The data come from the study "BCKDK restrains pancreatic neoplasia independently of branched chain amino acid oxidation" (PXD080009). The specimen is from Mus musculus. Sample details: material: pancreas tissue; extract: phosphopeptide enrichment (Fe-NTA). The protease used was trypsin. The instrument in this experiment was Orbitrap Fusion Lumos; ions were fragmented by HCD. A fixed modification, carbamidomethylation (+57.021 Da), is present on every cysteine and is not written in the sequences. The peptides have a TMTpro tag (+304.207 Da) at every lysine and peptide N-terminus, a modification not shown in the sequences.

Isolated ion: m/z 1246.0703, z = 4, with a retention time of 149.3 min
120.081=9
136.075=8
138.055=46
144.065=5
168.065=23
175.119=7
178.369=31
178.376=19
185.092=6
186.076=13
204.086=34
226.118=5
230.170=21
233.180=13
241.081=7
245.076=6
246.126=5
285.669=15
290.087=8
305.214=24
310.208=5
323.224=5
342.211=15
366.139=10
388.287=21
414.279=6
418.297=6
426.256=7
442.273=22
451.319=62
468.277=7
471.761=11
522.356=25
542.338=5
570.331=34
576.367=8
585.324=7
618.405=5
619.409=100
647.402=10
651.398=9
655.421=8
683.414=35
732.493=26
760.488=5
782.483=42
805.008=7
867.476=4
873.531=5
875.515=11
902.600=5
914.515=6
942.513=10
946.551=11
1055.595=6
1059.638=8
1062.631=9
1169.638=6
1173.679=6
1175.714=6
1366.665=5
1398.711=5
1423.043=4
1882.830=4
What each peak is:
451.319  y_1 +K
522.356  y_2 +A
619.409  y_3 +P
310.208  y_3^2+
732.493  y_4 +L
902.600  y_6 +GI
1062.631  y_7 +C
1175.714  y_8 +L
442.273  b_1 +H
570.331  b_2 +Q
285.669  b_2^2+
683.414  b_3 +I
342.211  b_3^2+
782.483  b_4 +V
942.513  b_5 +C
471.761  b_5^2+
1055.595  b_6 +I
1169.638  b_7 +N
585.324  b_7^2+
1398.711  b_9 +ND
1366.665  y_18-NH3^2+
414.279  a_1
542.338  a_2
655.421  a_3
914.515  a_5
245.076  DE internal
305.214  cleaved tag
Candidate: HQIVCINNDLS(ph)EEES(ph)DDES(ph)EEDEIKLCGILPAK, probability 75%
Observed mass: 4980.252 Da